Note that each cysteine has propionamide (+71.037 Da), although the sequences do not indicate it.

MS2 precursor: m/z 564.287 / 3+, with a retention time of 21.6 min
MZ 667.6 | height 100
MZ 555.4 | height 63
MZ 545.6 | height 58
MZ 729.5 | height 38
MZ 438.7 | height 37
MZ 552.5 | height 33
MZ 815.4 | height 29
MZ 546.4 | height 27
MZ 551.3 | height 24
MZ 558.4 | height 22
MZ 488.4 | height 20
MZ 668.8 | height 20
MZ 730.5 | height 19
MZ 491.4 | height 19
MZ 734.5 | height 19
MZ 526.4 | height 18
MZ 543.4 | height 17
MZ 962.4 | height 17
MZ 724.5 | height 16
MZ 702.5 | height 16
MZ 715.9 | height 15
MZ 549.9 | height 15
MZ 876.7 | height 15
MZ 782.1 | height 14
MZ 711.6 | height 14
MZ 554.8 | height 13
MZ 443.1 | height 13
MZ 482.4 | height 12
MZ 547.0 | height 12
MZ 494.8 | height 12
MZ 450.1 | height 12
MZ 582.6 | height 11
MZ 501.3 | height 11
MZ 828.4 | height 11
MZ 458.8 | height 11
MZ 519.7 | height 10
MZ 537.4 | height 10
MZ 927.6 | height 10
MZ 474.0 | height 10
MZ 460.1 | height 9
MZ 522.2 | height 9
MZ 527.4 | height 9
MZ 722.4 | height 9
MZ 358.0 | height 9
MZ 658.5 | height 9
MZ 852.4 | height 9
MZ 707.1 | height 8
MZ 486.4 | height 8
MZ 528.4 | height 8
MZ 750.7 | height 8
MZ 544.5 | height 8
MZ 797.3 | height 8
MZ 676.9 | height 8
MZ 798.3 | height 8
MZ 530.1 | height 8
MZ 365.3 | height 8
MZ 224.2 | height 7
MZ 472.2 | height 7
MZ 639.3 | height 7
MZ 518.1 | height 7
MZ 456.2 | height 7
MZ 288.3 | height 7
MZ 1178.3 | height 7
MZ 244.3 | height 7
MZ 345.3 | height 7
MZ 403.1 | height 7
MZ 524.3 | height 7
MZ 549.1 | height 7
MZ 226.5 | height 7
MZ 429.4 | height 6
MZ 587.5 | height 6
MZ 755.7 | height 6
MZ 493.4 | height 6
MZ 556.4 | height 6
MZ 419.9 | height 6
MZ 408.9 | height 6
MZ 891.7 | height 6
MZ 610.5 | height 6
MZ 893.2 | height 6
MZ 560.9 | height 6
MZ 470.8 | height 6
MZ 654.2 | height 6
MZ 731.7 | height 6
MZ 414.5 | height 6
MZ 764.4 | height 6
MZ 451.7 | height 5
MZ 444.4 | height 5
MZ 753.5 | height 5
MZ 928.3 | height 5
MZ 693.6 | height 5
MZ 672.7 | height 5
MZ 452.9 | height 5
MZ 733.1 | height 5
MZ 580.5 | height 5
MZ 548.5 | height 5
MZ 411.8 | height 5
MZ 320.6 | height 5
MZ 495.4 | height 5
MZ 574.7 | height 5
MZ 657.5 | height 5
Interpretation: GGDKGETGLFGGNRTPK [near certain]
Mods: none
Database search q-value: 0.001
Neutral mass: 1689.839 Da
Fragment annotation: 244.3 -> y2, 345.3 -> y3, 438.7 -> y8(2+), 488.4 -> y14(3+), 495.4 -> y9(2+), 501.3 -> y4 or b11-18(2+), 526.4 -> b6-18 or y15(3+), 545.6 -> y16(3+), 558.4 -> precursor-18(3+), 667.6 -> y13(2+), 702.5 -> b8, 724.5 -> b15(2+), 729.5 -> y7, 730.5 -> y7 M+1, 815.4 -> b9, 876.7 -> y8, 962.4 -> b10

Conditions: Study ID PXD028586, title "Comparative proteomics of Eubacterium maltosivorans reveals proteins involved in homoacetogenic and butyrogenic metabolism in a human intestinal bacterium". This sample is of Eubacterium maltosivorans origin. Conditions of this sample: material: cells; time: late exponential phase. Digestion was done with trypsin. Fragmentation: CID; instrument: LTQ Orbitrap. Fragments were measured at unit resolution, so match them within 0.5 m/z.